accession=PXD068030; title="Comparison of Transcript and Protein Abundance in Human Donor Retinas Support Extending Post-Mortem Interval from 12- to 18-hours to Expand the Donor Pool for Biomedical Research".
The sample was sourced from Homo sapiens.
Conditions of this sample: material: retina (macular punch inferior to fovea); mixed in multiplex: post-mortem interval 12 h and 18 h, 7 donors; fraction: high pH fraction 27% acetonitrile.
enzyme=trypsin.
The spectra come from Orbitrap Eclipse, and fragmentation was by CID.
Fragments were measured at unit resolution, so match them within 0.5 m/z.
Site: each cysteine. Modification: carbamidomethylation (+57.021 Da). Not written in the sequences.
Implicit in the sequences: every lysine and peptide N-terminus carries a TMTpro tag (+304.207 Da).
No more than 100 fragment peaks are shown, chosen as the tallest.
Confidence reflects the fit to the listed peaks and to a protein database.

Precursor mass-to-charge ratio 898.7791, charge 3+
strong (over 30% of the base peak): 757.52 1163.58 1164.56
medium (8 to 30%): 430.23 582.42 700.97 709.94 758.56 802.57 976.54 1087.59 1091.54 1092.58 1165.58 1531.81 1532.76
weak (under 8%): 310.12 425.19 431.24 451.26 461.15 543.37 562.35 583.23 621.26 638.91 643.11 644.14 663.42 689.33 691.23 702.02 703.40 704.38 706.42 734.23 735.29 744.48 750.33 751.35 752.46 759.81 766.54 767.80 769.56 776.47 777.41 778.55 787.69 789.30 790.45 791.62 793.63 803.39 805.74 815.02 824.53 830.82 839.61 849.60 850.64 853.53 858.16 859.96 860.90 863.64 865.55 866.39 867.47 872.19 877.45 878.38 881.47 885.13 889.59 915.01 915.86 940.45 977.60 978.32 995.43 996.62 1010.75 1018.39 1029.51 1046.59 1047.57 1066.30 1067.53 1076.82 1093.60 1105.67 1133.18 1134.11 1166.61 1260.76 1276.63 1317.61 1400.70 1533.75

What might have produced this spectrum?
AWDLWDPETLPAEYCLPSAR, 99%

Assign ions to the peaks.
y4 430.23
y5 543.37
y6 703.40
y7 866.39
y8 995.43
y10 1163.58
y10++ 582.42
y11 1276.63
y11++ 638.91
y12++ 689.33
y14++ 802.57
y15++ 859.96
b4 790.45
b5 976.54
b6 1091.54
b8 1317.61
b9++ 709.94
b10 1531.81
b10++ 766.54
b13++ 915.01
b14++ 996.62
b16++ 1133.18
b9-H2O 1400.70
b10-H2O++ 757.52
y4 iso1 431.24
y6 iso1 704.38
b4 iso1 791.62
y7 iso1 867.47
b5 iso1 977.60
b6 iso1 1092.58
y10 iso1 1164.56
b10 iso1 1532.76

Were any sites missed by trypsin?
Missed cleavages: none.